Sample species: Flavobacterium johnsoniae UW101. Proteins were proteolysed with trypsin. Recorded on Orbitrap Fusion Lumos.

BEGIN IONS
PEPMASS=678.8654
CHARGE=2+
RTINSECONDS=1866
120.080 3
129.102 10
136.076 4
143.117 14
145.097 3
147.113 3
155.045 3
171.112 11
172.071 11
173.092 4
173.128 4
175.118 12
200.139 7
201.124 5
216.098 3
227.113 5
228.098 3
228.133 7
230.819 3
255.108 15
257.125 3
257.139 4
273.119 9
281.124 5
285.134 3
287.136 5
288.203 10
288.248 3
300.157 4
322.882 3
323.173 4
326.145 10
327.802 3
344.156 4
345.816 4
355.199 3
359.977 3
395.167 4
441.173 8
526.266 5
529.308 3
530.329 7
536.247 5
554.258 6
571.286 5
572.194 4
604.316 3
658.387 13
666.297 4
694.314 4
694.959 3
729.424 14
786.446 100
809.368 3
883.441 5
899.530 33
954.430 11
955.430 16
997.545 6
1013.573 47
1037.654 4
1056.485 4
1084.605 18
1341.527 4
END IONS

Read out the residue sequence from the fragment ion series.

From precursor m/z 678.8654 and charge 2+, the neutral mass comes to 1355.716 Da.

Beginning at water plus a proton (19.018), read the y ions from the C-terminus:
y1 175.118: +156.100 = R
y2 288.203: +113.085 = L/I
y4 530.329: +242.126 = tentatively E + L/I, or K + N, order unknown
y5 658.387: +128.058 = Q
y6 729.424: +71.037 = A
y7 786.446: +57.022 = G
y8 899.530: +113.084 = L/I
y9 1013.573: +114.043 = N
y10 1084.605: +71.032 = A
MH+ minus the last y ion: 272.12 = a gap, not read here

b ions in order from the N-terminus, measured from a proton (1.007):
b2 172.071: +171.064 = tentatively G + N, order unknown
b3 273.119: +101.048 = T
b4 344.156: +71.037 = A
b6 571.286: +227.130 = tentatively A + R, or L/I + N, or Q + V, order unknown

Result: [171.064]TANLGAQ[242.126]LR, incomplete where a mass is shown. Leu and Ile weigh the same, so both are written L.

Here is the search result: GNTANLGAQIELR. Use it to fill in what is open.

GN accounts for the 171.064 gap (calc. 171.064).
IE accounts for the 242.126 gap (calc. 242.127).
Calculated mass 1355.716 Da; observed 1355.716 Da.

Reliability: 99%
Assignments: 143.117 -> int(LG-CO), 145.097 -> int(TA-CO), 155.045 -> b2-NH3, 171.112 -> int(LG), 172.071 -> b2, 173.092 -> int(TA), 175.118 -> y1, 200.139 -> int(NL-CO), 216.098 -> int(NT), 228.133 -> int(NL), 255.108 -> b3-H2O, 257.125 -> int(GAQ), 273.119 -> b3, 287.136 -> int(NTA), 288.203 -> y2, 326.145 -> b4-H2O, 344.156 -> b4, 441.173 -> b5-NH3, 530.329 -> y4, 554.258 -> b6-NH3, 571.286 -> b6, 658.387 -> y5, 729.424 -> y6, 786.446 -> y7, 899.530 -> y8, 1013.573 -> y9, 1084.605 -> y10